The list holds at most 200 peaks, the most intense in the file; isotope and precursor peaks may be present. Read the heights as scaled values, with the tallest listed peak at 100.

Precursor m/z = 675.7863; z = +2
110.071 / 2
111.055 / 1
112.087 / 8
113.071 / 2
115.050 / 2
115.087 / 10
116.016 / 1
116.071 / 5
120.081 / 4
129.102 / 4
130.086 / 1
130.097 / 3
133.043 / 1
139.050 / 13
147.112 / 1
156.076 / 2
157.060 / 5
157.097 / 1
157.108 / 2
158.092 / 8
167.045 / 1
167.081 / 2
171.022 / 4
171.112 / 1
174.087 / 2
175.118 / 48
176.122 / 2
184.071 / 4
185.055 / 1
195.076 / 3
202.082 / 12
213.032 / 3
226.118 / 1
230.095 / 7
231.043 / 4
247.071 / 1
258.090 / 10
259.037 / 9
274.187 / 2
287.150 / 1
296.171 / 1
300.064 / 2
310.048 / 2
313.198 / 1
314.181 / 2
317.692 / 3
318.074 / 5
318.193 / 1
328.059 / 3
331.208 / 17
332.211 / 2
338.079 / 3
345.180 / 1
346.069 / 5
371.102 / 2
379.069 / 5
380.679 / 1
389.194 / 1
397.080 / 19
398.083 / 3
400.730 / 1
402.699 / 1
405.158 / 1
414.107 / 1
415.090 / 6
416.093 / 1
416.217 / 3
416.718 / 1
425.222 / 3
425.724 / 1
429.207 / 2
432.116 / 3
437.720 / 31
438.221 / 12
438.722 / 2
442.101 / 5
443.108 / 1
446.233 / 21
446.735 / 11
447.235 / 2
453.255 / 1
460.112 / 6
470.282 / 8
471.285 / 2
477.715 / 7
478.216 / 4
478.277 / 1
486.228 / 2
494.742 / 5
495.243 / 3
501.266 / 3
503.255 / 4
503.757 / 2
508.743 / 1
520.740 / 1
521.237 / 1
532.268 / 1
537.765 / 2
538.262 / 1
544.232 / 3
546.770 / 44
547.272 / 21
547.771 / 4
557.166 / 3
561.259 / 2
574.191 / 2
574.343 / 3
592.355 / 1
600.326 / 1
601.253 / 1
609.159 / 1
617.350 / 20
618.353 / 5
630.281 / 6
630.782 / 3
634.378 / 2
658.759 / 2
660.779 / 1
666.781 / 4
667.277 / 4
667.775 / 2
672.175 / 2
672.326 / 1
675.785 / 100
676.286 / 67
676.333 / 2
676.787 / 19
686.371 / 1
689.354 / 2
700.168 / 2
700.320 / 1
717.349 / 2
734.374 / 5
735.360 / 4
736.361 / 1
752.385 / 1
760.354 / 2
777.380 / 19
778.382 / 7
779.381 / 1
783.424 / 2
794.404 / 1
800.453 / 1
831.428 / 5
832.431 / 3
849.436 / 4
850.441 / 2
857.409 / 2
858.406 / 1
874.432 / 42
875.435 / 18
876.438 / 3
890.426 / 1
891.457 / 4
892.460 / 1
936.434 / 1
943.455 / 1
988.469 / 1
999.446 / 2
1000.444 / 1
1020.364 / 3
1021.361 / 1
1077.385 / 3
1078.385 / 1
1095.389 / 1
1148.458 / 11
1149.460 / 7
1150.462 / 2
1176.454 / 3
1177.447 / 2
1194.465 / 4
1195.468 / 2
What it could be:
#1 C(+39.99)DSNPC(+57.02)FRGVR - 75%
#2 something else - 25%
Measured neutral mass: 1349.558 Da
Explained peaks:
  112.087 imm R-NH3
  116.016 a1
  120.081 imm F
  129.102 GV-CO internal
  133.043 imm C(cam)
  157.097 GV internal
  157.108 y1-H2O
  158.092 y1-NH3
  174.087 SN-CO internal
  175.118 y1
  176.122 y1 isotope
  184.071 SN-H2O internal
  202.082 SN internal
  230.095 PC(+57.02)-CO internal
  231.043 a2
  258.090 PC(+57.02) internal
  259.037 b2
  274.187 y2
  313.198 y3-H2O
  314.181 y3-NH3
  317.692 y5 2+
  318.074 a3
  318.193 y5 2+ isotope
  328.059 b3-H2O
  331.208 y3
  332.211 y3 isotope
  346.069 b3
  389.194 y6-NH3 2+
  405.158 PC(+57.02)F internal
  432.116 a4
  437.720 y7-NH3 2+
  438.221 y7-NH3 2+ isotope
  438.722 y7-NH3 2+ 2nd isotope
  442.101 b4-H2O
  443.108 b4-H2O isotope
  446.233 y7 2+
  446.735 y7 2+ isotope
  447.235 y7 2+ 2nd isotope
  460.112 b4
  470.282 y4-NH3
  471.285 y4-NH3 isotope
  494.742 y8-NH3 2+
  495.243 y8-NH3 2+ isotope
  503.255 y8 2+
  503.757 y8 2+ isotope
  537.765 y9-H2O 2+
  538.262 y9-H2O 2+ isotope
  546.770 y9 2+
  547.272 y9 2+ isotope
  547.771 y9 2+ 2nd isotope
  557.166 b5
  561.259 PC(+57.02)FR internal
  617.350 y5-NH3
  618.353 y5-NH3 isotope
  634.378 y5
  666.781 p-H2O 2+
  667.277 p-NH3 2+
  667.775 p-NH3 2+ isotope
  675.785 p 2+
  676.286 p 2+ isotope
  676.787 p 2+ 2nd isotope
  700.168 b6-NH3
  717.349 PC(+57.02)FRGV internal
  777.380 y6-NH3
  778.382 y6-NH3 isotope
  779.381 y6-NH3 2nd isotope
  794.404 y6
  874.432 y7-NH3
  875.435 y7-NH3 isotope
  876.438 y7-NH3 2nd isotope
  891.457 y7
  892.460 y7 isotope
  988.469 y8-NH3
  1020.364 b8
  1021.361 b8 isotope
  1077.385 b9
  1078.385 b9 isotope
  1148.458 a10
  1149.460 a10 isotope
  1150.462 a10 2nd isotope
  1176.454 b10
  1177.447 b10 isotope

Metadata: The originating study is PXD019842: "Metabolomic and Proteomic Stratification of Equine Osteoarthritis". Origin (species): Equus caballus. Protein digestion was performed with trypsin. Instrument for these spectra: Q Exactive.